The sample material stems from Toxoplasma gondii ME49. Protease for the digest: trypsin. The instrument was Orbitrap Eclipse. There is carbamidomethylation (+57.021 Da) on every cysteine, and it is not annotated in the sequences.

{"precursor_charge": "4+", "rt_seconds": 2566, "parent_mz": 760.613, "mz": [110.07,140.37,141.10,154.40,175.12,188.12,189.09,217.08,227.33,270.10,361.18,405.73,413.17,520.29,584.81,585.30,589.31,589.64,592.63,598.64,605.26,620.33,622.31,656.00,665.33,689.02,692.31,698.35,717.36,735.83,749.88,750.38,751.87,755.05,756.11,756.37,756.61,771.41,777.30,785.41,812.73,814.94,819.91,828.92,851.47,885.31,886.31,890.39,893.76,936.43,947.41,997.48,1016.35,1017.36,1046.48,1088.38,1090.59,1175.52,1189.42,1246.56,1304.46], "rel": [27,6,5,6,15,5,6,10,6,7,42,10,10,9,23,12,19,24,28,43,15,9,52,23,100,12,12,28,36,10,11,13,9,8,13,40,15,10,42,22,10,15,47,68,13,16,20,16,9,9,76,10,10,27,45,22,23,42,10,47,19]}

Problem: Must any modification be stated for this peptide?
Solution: No, none to report.

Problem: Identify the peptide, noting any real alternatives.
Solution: RRPSALETGAEATTGASHAEVGLGDEDGER
Confidence: 0.99
Alternative assignments: none in contention

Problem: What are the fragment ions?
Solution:
ion	m/z
immonium H	110.07
y1	175.12
y3	361.18
b7^2	405.73
b10^2	520.29
b11^2	584.81
b18^3	598.64
y5	605.26
b12^2	620.33
b19^3	622.31
b20^3	665.33
y13^2	692.31
b21^3	698.35
b22^3	717.36
y14^2	735.83
b15^2	749.88
b23^3	755.05
parent-18^4	756.11
parent-17^4	756.37
parent-17^4 M+1	756.61
y7	777.30
b16^2	785.41
b17-18^2	819.91
b17^2	828.92
y8	890.39
b27^3	893.76
y19^2	936.43
y9	947.41
b20^2	997.48
y10	1046.48
y11	1175.52
y12	1246.56

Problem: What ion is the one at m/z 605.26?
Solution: m/z 605.26: y5, the last 5 residues (EDGER), charge 1+.